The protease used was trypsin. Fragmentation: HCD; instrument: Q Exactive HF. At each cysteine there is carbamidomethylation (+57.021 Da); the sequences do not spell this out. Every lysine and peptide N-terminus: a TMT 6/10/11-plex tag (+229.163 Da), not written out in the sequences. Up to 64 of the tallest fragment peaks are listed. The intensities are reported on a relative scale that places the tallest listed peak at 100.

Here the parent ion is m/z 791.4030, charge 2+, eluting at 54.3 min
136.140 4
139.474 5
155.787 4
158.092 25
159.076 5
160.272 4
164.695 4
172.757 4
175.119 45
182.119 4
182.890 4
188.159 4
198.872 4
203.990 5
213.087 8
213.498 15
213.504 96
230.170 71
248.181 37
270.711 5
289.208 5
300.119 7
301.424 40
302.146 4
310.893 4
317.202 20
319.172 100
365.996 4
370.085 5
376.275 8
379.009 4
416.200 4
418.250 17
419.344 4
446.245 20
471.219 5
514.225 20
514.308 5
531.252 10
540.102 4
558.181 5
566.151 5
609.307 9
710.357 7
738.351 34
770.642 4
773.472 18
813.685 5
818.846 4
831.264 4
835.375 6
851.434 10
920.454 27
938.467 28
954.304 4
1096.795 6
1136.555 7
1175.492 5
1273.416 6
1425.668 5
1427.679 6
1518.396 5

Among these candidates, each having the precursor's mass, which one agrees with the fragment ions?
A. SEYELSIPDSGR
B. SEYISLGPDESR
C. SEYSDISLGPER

A (SEYELSIPDSGR).

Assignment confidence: very strong, 99%
Assigned peaks: 319.172 is y3, 230.170 is cleaved tag, 175.119 is y1, 738.351 is b4, 938.467 is b6, 920.454 is b6-H2O, 158.092 is y1-NH3, 446.245 is b2, 514.225 is y5-NH3, 317.202 is b1, 418.250 is a2, 531.252 is y5, 851.434 is b5, 609.307 is b3, 213.087 is internal PD, 710.357 is a4, 1136.555 is y10, 300.119 is internal PDS, 289.208 is a1, 302.146 is y3-NH3